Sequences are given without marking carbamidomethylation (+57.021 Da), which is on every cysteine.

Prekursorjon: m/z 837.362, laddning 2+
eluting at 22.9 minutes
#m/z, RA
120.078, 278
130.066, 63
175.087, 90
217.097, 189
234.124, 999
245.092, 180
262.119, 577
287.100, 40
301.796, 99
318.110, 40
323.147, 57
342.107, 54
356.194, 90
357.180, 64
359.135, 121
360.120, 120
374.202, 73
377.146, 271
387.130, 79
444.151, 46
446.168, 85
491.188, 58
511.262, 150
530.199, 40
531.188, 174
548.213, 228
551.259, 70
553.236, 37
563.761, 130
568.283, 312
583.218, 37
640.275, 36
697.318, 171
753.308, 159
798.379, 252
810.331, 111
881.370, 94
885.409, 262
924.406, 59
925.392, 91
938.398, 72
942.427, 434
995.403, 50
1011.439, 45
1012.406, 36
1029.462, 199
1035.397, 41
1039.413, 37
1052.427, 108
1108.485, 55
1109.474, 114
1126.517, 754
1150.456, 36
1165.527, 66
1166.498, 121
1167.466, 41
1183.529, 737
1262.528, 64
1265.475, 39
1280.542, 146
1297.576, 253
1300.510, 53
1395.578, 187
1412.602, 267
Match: NFDNGPSGSTEGHQNL
Probability correct: 99%
Modified residues: none; Formula: C68H100N22O28; Intensity explained: 83%; From protein: Uncharacterized protein (SMACR_06207, A0A8S8ZUM5); Protein positions: 178-193; Taxon: Sordaria macrospora; Cleavage: one end was not made by the enzyme
Peak annotations: 374.202 (y3); 511.262 (y4); 568.283 (y5); 697.318 (y6); 798.379 (y7); 885.409 (y8); 942.427 (y9); 1029.462 (y10); 1126.517 (y11); 563.761 (y11(2+)); 1183.529 (y12); 1297.576 (y13); 1412.602 (y14); 262.119 (b2); 377.146 (b3); 491.188 (b4); 548.213 (b5); 1300.510 (b13); 356.194 (y3-H2O); 357.180 (y3-NH3); 551.259 (y5-NH3); 924.406 (y9-H2O); 925.392 (y9-NH3); 1011.439 (y10-H2O); 1108.485 (y11-H2O); 1109.474 (y11-NH3); 1165.527 (y12-H2O); 1166.498 (y12-NH3); 1280.542 (y13-NH3); 1395.578 (y14-NH3); 245.092 (b2-NH3); 359.135 (b3-H2O); 360.120 (b3-NH3); 530.199 (b5-H2O); 531.188 (b5-NH3); 234.124 (a2); 287.100 (DNG internal); 323.147 (GHQ internal); 120.078 (immonium F)

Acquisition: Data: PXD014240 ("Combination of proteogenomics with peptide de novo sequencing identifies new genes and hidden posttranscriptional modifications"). The sample was obtained from Sordaria macrospora. Proteogenomics study refining the genome annotation of the model fungus Sordaria macrospora by combining database searches, six-frame translation and de novo peptide sequencing. Wild-type mycelium was grown in different media (BMM, CM, SWG) and for different times (2 to 7 days) to cover developmental and physiological states, including detection of A-to-I RNA editing events. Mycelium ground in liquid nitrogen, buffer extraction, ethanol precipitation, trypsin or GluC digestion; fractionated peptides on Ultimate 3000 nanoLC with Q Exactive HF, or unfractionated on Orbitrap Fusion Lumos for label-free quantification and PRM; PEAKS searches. Cleavage enzyme: trypsin.